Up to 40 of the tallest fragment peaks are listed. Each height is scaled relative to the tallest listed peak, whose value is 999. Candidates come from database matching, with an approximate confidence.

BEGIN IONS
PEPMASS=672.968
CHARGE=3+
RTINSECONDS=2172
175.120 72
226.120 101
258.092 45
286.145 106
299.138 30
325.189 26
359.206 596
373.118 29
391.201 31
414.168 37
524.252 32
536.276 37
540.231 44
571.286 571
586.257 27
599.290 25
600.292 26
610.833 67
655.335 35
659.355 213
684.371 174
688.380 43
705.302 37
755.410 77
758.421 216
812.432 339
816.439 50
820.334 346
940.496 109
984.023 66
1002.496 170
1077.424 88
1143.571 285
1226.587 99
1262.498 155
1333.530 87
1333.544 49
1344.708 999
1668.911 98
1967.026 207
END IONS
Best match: KFDGPC[Carbamidomethyl]DPC[Carbamidomethyl]QGALPDPSR
Estimated confidence: 99%
PTMs: carbamidomethylation on C6 and carbamidomethylation on C9 | Molecular formula: C84H129N25O29S2 | Theoretical neutral mass: 2015.8829 Da | Cleavages seen: 10 of 17 | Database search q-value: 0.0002 | Source protein: Agrin (AGRN, O00468) | Taxon: Homo sapiens | Observed mass: 2015.882 Da
Ions assigned: 175.120 (y(1)), 258.092 (int. PC[Carbamidomethyl]), 286.145 (y(5)++), 359.206 (y(3)), 373.118 (int. PC[Carbamidomethyl]D), 391.201 (b(3)), 571.286 (y(5)), 599.290 (y(11)++), 684.371 (y(6)), 705.302 (b(6)), 755.410 (y(7)), 812.432 (y(8)), 820.334 (b(7)), 940.496 (y(9)), 1077.424 (b(9)), 1262.498 (b(11)), 1333.530 (b(12))

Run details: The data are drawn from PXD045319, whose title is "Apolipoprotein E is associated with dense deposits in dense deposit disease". Sample organism: Homo sapiens. Recorded for this sample: material: laser-microdissected glomeruli (FFPE kidney biopsy); clinical group: C3 glomerulonephritis. Protease: trypsin.